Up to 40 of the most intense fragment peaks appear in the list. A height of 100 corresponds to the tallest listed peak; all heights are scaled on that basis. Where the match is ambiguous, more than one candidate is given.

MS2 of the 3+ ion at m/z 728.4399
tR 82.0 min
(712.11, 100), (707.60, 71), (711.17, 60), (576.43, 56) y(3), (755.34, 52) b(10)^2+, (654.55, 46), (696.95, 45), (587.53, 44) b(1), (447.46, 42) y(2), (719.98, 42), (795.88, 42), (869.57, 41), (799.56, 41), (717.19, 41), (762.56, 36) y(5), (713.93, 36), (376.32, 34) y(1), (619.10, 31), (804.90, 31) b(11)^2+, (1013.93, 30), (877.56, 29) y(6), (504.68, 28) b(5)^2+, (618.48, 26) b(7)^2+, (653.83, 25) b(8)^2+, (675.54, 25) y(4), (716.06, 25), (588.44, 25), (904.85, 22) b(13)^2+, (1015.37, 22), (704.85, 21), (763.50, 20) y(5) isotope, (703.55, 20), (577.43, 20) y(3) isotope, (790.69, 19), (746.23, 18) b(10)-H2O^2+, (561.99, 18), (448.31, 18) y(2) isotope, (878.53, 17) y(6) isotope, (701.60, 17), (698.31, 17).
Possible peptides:
1. [TMT6plex]-K[TMT6plex]PPLLNNADSVQ[Deamidated]AK[TMT6plex], probability 0.85
Molecular formula: C89[13C]12H170N21[15N]3O28 | Error: +2.2 ppm | Bonds covered: 9 of 13 | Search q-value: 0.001 | Species: Homo sapiens | Order taken from the database: P2-L5

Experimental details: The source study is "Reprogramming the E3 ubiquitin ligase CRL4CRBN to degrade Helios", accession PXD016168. The sample was sourced from Homo sapiens. Conditions of this sample: run type: fraction series; strain: Jurkat; material: cells; health: T-cell acute lymphoblastic leukemia cell line; time: 4 hours; tmt channels: vehicle (DMSO) x3, ALV1 1 µM, ALV2 1 µM; fraction: 16. Proteins were cut into peptides with trypsin. Tandem mass spectra were obtained on Orbitrap Fusion Lumos by means of CID fragmentation. The fragment scans are low resolution (about ±0.5 m/z).